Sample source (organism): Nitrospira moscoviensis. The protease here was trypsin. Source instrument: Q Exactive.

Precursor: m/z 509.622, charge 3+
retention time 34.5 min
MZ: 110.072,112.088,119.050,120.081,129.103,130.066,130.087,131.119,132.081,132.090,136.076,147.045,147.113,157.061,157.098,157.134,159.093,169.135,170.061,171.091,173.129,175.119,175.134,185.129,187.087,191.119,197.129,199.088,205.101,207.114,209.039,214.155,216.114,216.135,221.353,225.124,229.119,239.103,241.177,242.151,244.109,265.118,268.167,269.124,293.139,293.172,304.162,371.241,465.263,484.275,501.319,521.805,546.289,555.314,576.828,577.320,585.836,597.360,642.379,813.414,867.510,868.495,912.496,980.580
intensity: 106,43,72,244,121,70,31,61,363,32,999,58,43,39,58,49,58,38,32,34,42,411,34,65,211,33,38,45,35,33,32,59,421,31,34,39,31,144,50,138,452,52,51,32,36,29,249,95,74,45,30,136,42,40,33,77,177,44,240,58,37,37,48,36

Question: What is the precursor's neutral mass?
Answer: M = (m/z − 1.00728) × 3 = 1525.844 Da.

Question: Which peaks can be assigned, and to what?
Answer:
ion	m/z
y1 +R	175.119
y2 +E	304.162
y4 +LE	546.289
y7^2 +VQR	465.263
y8^2 +L	521.805
y9^2 +Q	585.836
y10^2 +I	642.379
b2 +GW	244.109
y7-NH3	912.496
y9-H2O^2	576.828
y9-NH3^2	577.320
a2	216.114
R-NH3 immonium	112.088
W immonium	159.093

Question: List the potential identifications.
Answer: GWIQLVQRLEER
Chance of being right: 0.99

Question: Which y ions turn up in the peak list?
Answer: y1, y2, y4, y7, y8, y9 and y10.

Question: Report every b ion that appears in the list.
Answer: b2.

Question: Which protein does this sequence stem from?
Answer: Uncharacterized protein (NITMOv2_0316, A0A0K2G7A8), residues 55 to 66.

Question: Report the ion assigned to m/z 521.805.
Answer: The peak at m/z 521.805 is the ion y8^2, which here means the last 8 residues (LVQRLEER), charge 2+.